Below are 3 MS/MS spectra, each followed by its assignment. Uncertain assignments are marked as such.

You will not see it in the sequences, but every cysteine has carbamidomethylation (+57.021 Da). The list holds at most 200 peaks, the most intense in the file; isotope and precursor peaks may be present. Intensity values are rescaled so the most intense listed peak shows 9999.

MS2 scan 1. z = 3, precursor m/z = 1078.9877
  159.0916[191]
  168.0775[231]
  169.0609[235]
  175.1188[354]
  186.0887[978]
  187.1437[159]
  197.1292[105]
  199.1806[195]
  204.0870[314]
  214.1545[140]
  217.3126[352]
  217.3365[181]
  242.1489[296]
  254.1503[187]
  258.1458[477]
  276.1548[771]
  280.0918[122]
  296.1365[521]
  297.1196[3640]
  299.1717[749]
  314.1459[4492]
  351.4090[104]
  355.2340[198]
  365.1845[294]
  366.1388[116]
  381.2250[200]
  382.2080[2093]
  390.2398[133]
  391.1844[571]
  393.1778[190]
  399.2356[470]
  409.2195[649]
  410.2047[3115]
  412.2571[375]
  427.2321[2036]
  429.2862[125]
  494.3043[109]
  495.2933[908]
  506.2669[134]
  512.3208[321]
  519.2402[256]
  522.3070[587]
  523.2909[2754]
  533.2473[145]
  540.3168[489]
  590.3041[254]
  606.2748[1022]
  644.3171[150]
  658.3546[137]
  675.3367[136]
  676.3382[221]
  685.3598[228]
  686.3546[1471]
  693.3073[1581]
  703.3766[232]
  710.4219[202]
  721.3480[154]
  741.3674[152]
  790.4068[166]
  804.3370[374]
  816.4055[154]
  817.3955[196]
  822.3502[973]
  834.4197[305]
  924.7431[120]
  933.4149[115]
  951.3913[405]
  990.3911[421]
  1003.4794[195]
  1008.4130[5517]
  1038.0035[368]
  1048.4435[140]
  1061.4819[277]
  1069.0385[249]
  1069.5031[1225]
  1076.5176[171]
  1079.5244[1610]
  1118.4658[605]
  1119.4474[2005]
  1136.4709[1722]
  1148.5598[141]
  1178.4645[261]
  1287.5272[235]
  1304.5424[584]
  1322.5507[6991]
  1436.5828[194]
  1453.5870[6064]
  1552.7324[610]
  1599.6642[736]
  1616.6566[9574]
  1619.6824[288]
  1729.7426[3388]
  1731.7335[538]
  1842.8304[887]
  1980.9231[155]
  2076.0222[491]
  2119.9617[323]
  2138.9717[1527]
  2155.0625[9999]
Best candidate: unassigned
Observed mass: 3233.941 Da

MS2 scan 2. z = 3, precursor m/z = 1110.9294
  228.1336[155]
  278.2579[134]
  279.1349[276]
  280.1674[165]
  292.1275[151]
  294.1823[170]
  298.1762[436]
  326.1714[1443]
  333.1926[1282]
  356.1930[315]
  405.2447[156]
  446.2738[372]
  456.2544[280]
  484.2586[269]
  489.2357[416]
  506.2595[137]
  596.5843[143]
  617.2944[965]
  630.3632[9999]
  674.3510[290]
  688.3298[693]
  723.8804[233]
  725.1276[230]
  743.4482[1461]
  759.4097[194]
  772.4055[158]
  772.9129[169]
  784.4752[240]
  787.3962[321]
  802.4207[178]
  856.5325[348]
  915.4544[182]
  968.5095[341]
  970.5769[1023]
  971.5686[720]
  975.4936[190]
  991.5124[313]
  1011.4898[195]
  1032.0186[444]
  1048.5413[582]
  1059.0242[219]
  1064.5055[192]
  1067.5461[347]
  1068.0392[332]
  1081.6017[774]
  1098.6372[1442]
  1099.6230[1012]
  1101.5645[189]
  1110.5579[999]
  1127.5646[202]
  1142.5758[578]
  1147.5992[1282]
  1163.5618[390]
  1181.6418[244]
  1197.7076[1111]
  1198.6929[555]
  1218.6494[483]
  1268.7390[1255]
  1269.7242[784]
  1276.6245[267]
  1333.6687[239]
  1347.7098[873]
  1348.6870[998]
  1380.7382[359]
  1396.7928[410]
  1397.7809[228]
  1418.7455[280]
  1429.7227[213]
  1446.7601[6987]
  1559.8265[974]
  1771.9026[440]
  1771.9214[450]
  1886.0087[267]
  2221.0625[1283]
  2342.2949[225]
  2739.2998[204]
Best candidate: LGLGDDINLHVAEVPVEYQAVQNLLPSLWK [almost certain, 99%]
Observed mass: 3329.766 Da | Order taken from the database: L1-D5, I7-H10, V16-E17, P26-S27, W29-K30
Fragment matches:
ion	m/z
y2	333.19
y3	446.27
y5	630.36
y6	743.45
y7	856.53
y8	970.58
y9	1098.64
y10	1197.71
y11	1268.74
y12	1396.79
y24++	1380.74
b5	456.25
b10	1048.54
b11	1147.60
b12	1218.65
b13	1347.71
b13++	674.35
b14	1446.76
b14++	723.88
b15++	772.41
b17	1771.92
b19++	1032.02
b20++	1067.55
y9-NH3	1081.60
b14-NH3	1429.72
b20-NH3++	1059.02
int IN	228.13
int LPS-H2O	280.17
int YQ	292.13
int LPS	298.18
int EVP	326.17
int QNL	356.19
int PSLW	484.26
int PVEY	489.24
int PVEYQ	617.29
int PVEYQA	688.33
b15++ 13C	772.91
b20++ 13C	1068.04

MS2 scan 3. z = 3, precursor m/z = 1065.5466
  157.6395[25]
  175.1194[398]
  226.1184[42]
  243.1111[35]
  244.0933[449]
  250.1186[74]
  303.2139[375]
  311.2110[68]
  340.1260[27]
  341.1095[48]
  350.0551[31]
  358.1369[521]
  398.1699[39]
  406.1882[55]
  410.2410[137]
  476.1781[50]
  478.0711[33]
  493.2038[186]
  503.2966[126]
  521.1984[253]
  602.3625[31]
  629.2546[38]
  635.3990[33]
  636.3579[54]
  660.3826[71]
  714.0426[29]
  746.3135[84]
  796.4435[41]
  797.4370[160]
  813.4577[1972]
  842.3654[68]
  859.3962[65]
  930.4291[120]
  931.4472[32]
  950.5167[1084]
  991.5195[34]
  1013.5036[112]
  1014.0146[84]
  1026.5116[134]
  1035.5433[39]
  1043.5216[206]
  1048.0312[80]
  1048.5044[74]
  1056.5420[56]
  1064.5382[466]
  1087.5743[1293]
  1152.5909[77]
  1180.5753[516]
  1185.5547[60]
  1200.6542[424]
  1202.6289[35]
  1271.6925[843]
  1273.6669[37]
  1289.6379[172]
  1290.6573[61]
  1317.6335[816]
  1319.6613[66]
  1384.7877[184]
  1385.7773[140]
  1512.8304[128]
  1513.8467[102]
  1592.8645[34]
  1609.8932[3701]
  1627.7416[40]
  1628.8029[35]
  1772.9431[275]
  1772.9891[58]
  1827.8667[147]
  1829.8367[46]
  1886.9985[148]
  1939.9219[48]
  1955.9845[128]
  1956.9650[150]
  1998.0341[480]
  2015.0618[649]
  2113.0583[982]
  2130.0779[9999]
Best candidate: no peptide assigned
Observed mass: 3193.618 Da

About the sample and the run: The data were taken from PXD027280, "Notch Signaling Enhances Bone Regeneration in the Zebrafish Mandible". This sample is of Danio rerio origin. Cleavage enzyme: trypsin. MS/MS acquired on Q Exactive HF. Multiply charged fragments may be listed at their singly charged m/z, since the data were charge-deconvoluted.